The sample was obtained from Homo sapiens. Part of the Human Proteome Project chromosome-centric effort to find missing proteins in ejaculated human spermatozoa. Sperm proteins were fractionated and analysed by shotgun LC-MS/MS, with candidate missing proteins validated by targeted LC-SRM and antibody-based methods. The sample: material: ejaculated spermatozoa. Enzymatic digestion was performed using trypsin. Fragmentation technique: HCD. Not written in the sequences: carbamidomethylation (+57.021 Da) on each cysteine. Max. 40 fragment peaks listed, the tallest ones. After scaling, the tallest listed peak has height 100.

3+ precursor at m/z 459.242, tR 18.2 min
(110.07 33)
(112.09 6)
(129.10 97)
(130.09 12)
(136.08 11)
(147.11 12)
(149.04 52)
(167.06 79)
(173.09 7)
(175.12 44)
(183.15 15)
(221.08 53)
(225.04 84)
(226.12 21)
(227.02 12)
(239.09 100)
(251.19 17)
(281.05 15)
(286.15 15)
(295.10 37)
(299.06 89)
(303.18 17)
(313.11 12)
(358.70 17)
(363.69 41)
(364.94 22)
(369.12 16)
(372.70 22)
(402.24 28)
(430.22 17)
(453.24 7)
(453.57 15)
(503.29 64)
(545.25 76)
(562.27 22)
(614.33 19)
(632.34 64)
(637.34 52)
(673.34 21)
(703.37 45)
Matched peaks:
immonium R-NH3: 112.09
y1+: 175.12
y2-NH3+: 286.15
y2+: 303.18
b6-H2O++: 363.69
b6++: 372.70
y3+: 402.24
b3+: 430.22
parent-H2O+++: 453.24
parent-NH3+++: 453.57
y4+: 503.29
b4+: 545.25
y5-H2O+: 614.33
y5+: 632.34
b5+: 673.34
y6+: 703.37
Candidate: RCIDKAETVQR, probability 0.99
Formula: C55H98N20O19S; Backbone bonds with an ion: 8 of 10; Protein's organism: Homo sapiens; Observed mass: 1374.704 Da